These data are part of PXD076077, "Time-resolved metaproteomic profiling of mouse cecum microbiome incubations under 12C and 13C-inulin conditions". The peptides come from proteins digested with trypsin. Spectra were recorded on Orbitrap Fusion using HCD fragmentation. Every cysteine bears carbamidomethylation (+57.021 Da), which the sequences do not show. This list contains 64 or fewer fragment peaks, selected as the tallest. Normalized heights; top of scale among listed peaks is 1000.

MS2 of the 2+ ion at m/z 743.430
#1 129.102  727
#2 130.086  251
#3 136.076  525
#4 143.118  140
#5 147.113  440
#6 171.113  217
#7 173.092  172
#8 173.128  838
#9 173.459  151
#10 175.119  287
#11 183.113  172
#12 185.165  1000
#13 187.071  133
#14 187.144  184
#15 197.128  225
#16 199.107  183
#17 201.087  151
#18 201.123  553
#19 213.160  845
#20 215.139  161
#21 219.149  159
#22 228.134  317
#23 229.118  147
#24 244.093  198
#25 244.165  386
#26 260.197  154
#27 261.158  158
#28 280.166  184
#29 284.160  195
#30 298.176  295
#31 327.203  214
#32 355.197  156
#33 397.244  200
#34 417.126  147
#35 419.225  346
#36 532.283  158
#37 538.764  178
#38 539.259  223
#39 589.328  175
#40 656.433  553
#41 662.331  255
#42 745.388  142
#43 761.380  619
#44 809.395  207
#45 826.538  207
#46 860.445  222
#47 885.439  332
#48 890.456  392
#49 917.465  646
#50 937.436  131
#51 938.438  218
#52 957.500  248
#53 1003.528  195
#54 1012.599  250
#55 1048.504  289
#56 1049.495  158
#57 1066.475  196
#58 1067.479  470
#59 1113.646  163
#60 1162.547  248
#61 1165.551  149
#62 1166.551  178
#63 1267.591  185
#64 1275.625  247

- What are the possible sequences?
  TVTATGEGIPTVVIK (0.99)

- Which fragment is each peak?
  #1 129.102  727 y1-H2O
#2 130.086  251 y1-NH3
#3 136.076  525 none
#4 143.118  140 none
#5 147.113  440 y1
#6 171.113  217 none
#7 173.092  172 none
#8 173.128  838 a2
#9 173.459  151 none
#10 175.119  287 none
#11 183.113  172 b2-H2O
#12 185.165  1000 none
#13 187.071  133 none
#14 187.144  184 none
#15 197.128  225 none
#16 199.107  183 none
#17 201.087  151 none
#18 201.123  553 b2
#19 213.160  845 none
#20 215.139  161 none
#21 219.149  159 none
#22 228.134  317 none
#23 229.118  147 none
#24 244.093  198 internal GEG
#25 244.165  386 none
#26 260.197  154 y2
#27 261.158  158 none
#28 280.166  184 internal PTV-H2O
#29 284.160  195 b3-H2O
#30 298.176  295 internal PTV
#31 327.203  214 none
#32 355.197  156 b4-H2O
#33 397.244  200 internal PTVV
#34 417.126  147 none
#35 419.225  346 none
#36 532.283  158 none
#37 538.764  178 none
#38 539.259  223 none
#39 589.328  175 none
#40 656.433  553 y6
#41 662.331  255 none
#42 745.388  142 none
#43 761.380  619 none
#44 809.395  207 none
#45 826.538  207 y8
#46 860.445  222 none
#47 885.439  332 none
#48 890.456  392 none
#49 917.465  646 none
#50 937.436  131 none
#51 938.438  218 none
#52 957.500  248 none
#53 1003.528  195 none
#54 1012.599  250 y10
#55 1048.504  289 none
#56 1049.495  158 none
#57 1066.475  196 none
#58 1067.479  470 none
#59 1113.646  163 y11
#60 1162.547  248 none
#61 1165.551  149 none
#62 1166.551  178 none
#63 1267.591  185 none
#64 1275.625  247 none
Likely co-fragmented peptide: IVLNMGVGDAVSNAK/2 at m/z 744.40, with 213.160 is b2 | 419.225 is y4 | 589.328 is y6 | 761.380 is y8 | 860.445 is y9 | 917.465 is y10 | 1048.504 is y11 | 1162.547 is y12 | 1275.625 is y13